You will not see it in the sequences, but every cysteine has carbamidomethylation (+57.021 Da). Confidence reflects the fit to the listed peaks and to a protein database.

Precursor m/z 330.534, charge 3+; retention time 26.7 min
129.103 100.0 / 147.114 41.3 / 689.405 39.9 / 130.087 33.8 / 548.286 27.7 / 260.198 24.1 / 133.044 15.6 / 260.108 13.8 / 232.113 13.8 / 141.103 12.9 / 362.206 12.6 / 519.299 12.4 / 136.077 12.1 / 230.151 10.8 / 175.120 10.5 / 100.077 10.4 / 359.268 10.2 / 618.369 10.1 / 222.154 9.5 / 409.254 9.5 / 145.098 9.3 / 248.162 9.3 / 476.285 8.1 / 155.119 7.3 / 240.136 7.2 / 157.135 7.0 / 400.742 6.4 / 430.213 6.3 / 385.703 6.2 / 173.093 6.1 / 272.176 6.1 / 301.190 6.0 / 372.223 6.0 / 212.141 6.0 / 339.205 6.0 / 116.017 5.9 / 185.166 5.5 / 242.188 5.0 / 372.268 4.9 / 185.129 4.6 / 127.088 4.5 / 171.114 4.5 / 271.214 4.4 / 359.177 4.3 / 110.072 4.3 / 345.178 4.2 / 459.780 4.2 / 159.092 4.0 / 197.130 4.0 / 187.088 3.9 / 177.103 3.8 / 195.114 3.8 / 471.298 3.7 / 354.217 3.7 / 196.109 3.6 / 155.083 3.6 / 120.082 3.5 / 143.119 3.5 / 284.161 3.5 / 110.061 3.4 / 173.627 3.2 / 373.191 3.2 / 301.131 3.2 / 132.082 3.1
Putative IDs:
1. ATKAVCVLK (confidence 99%)
Molecular formula: C43H80N12O12S; Calculated monoisotopic mass: 988.5739 Da; Explained intensity: 57%; Bond coverage: 8 of 8; Organism: Homo sapiens
Peaks accounted for:
147.114,y_1+
260.198,y_2+
359.268,y_3+
519.299,y_4+
618.369,y_5+
689.405,y_6+
409.254,y_7++
459.780,y_8++
173.093,b_2+
301.190,b_3+
372.223,b_4+
471.298,b_5+
129.103,y_1-H2O+
130.087,y_1-NH3+
242.188,y_2-H2O+
400.742,y_7-NH3++
155.083,b_2-H2O+
284.161,b_3-NH3+
354.217,b_4-H2O+
145.098,a_2+
359.177,int VCV
373.191,int CVL
430.213,int AVCV
133.044,Imm-C(cam)

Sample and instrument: The analysed material came from Homo sapiens. Sample details: method: Q Exactive, LC-MS/MS. The digestion used trypsin. For these spectra the fragmentation method was HCD.